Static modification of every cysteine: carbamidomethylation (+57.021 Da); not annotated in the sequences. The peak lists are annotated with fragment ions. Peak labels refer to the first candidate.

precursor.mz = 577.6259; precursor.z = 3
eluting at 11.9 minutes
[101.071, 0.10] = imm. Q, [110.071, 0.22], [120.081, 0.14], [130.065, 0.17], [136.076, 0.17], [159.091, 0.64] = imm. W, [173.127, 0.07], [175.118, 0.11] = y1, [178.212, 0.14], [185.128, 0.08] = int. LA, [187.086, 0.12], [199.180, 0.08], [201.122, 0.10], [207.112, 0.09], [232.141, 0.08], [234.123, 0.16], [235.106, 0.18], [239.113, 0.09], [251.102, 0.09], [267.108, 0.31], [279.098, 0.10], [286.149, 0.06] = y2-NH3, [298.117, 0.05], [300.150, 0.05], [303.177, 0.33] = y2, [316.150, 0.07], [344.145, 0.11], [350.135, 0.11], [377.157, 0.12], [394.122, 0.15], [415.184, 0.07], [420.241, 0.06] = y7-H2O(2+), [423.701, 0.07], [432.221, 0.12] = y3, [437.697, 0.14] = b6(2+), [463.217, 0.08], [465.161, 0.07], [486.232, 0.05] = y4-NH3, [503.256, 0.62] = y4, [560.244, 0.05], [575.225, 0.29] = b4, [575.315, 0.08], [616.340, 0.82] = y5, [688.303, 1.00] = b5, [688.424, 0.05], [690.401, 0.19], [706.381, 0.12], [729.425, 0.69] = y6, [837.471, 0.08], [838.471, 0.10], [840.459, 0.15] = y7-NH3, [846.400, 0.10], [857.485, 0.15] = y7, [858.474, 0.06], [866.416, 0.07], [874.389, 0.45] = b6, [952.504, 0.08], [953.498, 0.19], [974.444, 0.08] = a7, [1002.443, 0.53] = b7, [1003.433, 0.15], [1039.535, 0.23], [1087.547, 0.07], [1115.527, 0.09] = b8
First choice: CREELWQLLAEQR [very high]
Mods: only the fixed ones
Molecular formula: C74H119N23O23S
Calculated mass: 1729.8570 Da
Mass error: -0.6 ppm
Share of listed intensity explained: 57%
Cleavages seen: 9 of 12
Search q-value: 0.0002
Precursor neutral mass: 1729.856 Da
Order taken from the database: C1-E4

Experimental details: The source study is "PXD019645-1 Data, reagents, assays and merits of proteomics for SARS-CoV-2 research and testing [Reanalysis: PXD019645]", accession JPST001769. Digestion: trypsin. Recorded on Orbitrap Fusion Lumos.